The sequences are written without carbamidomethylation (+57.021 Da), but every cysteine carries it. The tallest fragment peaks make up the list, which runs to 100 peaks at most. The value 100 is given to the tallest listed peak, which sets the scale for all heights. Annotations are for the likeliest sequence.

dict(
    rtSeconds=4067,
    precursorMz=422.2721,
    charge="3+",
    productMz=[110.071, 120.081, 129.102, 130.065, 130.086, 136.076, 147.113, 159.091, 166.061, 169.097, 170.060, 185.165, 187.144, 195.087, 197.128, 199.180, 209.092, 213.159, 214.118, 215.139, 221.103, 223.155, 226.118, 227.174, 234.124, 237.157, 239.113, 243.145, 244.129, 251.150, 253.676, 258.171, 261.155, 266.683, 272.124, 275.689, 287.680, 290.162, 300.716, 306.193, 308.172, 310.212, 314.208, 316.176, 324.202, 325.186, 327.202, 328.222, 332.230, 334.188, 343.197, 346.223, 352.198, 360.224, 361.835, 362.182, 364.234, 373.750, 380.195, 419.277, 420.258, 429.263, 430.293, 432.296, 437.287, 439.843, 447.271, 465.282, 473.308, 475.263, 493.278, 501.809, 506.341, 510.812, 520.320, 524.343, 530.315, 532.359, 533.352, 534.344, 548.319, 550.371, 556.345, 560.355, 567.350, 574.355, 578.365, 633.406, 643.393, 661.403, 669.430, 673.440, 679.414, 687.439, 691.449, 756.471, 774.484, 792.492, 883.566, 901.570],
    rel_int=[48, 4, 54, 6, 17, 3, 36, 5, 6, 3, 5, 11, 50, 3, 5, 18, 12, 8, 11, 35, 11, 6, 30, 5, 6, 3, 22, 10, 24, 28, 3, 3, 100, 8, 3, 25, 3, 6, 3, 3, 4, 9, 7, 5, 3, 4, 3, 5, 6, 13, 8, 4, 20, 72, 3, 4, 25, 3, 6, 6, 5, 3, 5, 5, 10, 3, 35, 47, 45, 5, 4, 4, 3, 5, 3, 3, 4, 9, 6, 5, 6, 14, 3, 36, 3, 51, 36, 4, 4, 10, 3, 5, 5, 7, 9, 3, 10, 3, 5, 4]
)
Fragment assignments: y1 = 147.11 | y2 = 261.16 | y3 = 360.22 | y4 = 473.31 | y4^2+ = 237.16 | y5 = 574.36 | y5^2+ = 287.68 | y6 = 687.44 | y8 = 901.57 | b2 = 227.17 | b3 = 364.23 | b4 = 465.28 | b5 = 578.37 | b6 = 691.45 | b7 = 792.49 | y1-H2O = 129.10 | y1-NH3 = 130.09 | y2-H2O = 243.15 | y2-NH3 = 244.13 | y3-NH3 = 343.20 | y5-H2O = 556.35 | y6-H2O = 669.43 | y8-H2O = 883.57 | y9-H2O^2+ = 510.81 | y10-H2O^2+ = 567.35 | b4-H2O = 447.27 | b5-H2O = 560.36 | b6-H2O = 673.44 | b7-H2O = 774.48 | a2 = 199.18 | a4 = 437.29 | a5 = 550.37 | internal LV-CO = 185.17 | internal TL-CO = 187.14 | internal TL-H2O = 197.13 | internal LV = 213.16 | internal VN = 214.12 | internal TL = 215.14 | internal HT-H2O = 221.10 | internal LH-CO = 223.16 | internal HT = 239.11 | internal LH = 251.15 | internal TLL-H2O = 310.21 | internal TLV = 314.21 | internal LVN = 327.20 | internal TLL = 328.22 | internal LHT-H2O = 334.19 | internal LHT = 352.20 | Imm-H = 110.07
Candidates:
- ILHTLLTLVNK (confidence 0.99)
Chemical formula: C59H105N15O15 | Calculated monoisotopic mass: 1263.7915 Da | Matched intensity: 78% | Source protein: Neurofibromin (NF1, P21359) | Residues: 2412-2422 | Taxon: Homo sapiens | Precursor neutral mass: 1263.794 Da | Residues whose order the peaks leave open: none

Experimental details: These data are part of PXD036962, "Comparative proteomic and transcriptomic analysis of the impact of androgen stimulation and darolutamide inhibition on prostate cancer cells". Source organism: Homo sapiens. VCaP cells lysed in 5% SDS, trypsin digestion (S-trap), high-pH reverse phase fractionation into 6 fractions, 2 h nanoLC-MS/MS on Q Exactive Plus, label-free quantification with MaxQuant. Conditions of this sample: strain: VCaP; material: prostate cancer cell line. Protein cleavage by trypsin. Spectra from Q Exactive Plus, fragmentation method HCD.